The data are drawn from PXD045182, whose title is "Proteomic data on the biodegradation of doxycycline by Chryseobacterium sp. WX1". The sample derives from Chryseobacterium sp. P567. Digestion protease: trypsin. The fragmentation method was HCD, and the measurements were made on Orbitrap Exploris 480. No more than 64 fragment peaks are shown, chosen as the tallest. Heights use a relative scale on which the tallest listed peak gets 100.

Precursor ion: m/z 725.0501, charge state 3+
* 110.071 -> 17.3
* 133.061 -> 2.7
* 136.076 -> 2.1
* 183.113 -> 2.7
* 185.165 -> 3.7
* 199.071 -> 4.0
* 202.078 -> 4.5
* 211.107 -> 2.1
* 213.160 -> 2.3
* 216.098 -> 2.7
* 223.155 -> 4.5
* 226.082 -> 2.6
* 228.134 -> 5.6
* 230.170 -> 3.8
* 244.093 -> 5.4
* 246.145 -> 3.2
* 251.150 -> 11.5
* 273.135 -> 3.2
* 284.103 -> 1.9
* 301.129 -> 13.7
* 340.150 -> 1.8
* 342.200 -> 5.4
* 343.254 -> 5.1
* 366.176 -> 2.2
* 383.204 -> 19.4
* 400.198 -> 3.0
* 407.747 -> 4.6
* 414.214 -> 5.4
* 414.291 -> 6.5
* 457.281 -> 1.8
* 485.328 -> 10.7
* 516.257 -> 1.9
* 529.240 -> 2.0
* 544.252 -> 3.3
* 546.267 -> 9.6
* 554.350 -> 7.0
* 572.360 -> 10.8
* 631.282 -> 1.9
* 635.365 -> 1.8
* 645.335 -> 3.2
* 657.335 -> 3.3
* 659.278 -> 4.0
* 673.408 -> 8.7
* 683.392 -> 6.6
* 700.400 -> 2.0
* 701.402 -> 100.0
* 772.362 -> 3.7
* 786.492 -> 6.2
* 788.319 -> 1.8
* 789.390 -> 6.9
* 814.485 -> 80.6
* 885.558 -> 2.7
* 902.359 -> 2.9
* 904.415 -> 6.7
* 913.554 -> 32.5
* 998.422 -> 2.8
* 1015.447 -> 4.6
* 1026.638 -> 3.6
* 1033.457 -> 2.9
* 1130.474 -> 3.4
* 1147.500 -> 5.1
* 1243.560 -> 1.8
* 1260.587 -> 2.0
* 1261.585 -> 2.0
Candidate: [TMT6plex]-LAASELVLNEDGSVYHLN
Probability: 99%
Runners-up: none in contention
Chemical formula: C93[13C]4H154N23[15N]O32
Calculated monoisotopic mass: 2172.1266 Da
Error: +0.9 ppm
Explained intensity: 90%
Peptide ends: one end was not made by the enzyme
Order not shown by the fragments: G12-S13
Peaks accounted for: 133.061: y1; 246.145: y2; 383.204: y3; 546.267: y4; 645.335: y5; 789.390: y7; 904.415: y8; 1033.457: y9; 1147.500: y10; 1260.587: y11; 343.254: b1; 414.291: b2; 485.328: b3; 572.360: b4; 701.402: b5; 814.485: b6; 913.554: b7; 1026.638: b8; 228.134: y2-H2O; 366.176: y3-NH3; 529.240: y4-NH3; 772.362: y7-NH3; 1015.447: y9-H2O; 1130.474: y10-NH3; 1243.560: y11-NH3; 554.350: b4-H2O; 683.392: b5-H2O; 673.408: a5; 786.492: a6; 885.558: a7; 185.165: int(LV-CO); 213.160: int(LV); 216.098: int(NE-CO); 223.155: int(HL-CO); 226.082: int(NE-H2O); 244.093: int(NE); 251.150: int(HL); 273.135: int(YH-CO); 301.129: int(YH); 342.200: int(ELV); 400.198: int(VYH); 414.214: int(YHL); 110.071: Imm-H; 136.076: Imm-Y; 230.170: whole tag; 1261.585: y11 isotope